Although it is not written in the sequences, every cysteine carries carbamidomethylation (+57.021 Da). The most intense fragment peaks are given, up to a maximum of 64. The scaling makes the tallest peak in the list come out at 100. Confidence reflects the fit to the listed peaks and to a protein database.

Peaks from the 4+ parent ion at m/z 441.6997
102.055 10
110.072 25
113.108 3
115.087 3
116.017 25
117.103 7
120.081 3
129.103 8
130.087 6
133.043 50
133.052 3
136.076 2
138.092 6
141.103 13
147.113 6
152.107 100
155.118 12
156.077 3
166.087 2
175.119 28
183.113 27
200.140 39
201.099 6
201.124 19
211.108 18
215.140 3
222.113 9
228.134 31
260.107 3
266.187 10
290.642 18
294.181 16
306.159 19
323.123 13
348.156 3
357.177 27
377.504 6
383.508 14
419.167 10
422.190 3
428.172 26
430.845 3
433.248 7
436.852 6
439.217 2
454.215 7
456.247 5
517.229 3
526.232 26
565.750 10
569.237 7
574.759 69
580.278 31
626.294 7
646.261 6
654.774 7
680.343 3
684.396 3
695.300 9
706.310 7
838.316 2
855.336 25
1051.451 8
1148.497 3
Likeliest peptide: NLEVCPK(cr)CDHHMR, almost certain, 99%
PTMs: crotonylation on K7
Chemical formula: C72H114N24O22S3
Calculated monoisotopic mass: 1762.7702 Da
Mass error: -0.3 ppm
Matched intensity: 65%
Cleavages seen: 11 of 12
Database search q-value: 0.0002
Organism: Escherichia coli
Neutral mass: 1762.770 Da
Order taken from the database: N1-L2
Identified fragments:
175.119,y1
306.159,y2
222.113,y3 2+
580.278,y4
290.642,y4 2+
695.300,y5
348.156,y5 2+
855.336,y6
428.172,y6 2+
1051.451,y7
526.232,y7 2+
574.759,y8 2+
383.508,y8 3+
654.774,y9 2+
436.852,y9 3+
228.134,b2
357.177,b3
456.247,b4
838.316,y6-NH3
419.167,y6-H2O 2+
517.229,y7-H2O 2+
565.750,y8-H2O 2+
646.261,y9-NH3 2+
211.108,b2-NH3
439.217,b4-NH3
200.140,a2
260.107,internal-VC
266.187,internal-PK(cr)-CO
294.181,internal-PK(cr)
454.215,internal-CPK(cr)
569.237,internal-PK(cr)CD
102.055,imm. E
110.072,imm. H
133.043,imm. C(cam)

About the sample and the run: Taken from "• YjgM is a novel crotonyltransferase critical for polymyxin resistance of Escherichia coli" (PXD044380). The sample material stems from Escherichia coli. Recorded for this sample: material: whole-cell protein; genotype: wild type; extract: crotonyl-lysine peptide enrichment. Cleavage enzyme: trypsin. Measured on Q Exactive (HCD).